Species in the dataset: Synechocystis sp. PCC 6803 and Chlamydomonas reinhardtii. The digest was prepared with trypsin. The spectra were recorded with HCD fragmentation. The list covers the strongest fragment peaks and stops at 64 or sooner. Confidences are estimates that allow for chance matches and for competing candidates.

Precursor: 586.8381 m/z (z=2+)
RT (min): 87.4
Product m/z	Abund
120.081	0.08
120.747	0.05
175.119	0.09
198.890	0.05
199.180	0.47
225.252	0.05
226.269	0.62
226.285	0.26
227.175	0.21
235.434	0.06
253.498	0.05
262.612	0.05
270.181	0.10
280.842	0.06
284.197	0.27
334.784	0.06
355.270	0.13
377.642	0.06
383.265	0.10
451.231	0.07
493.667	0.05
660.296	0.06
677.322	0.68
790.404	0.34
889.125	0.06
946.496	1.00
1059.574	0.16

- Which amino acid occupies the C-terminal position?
  R = arginine.

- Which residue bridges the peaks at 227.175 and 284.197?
  The spacing comes out at 57.022. That corresponds to glycine (G), residue mass 57.021.

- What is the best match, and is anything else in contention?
  ILGVLPEFER
Posterior probability: 99%

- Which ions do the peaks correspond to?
  imm F at 120.081 | y1 at 175.119 | a2 at 199.180 | b2 at 227.175 | internal LGV at 270.181 | b3 at 284.197 | a4 at 355.270 | b4 at 383.265 | y3 at 451.231 | y5-NH3 at 660.296 | y5 at 677.322 | y6 at 790.404 | y8 at 946.496 | y9 at 1059.574

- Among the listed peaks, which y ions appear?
  y1, y3, y5, y6, y8 and y9.

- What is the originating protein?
  NTF2 domain-containing protein (CHLRE_02g092400v5, A0A2K3E1D1, Chlamydomonas reinhardtii), residues 436 to 445.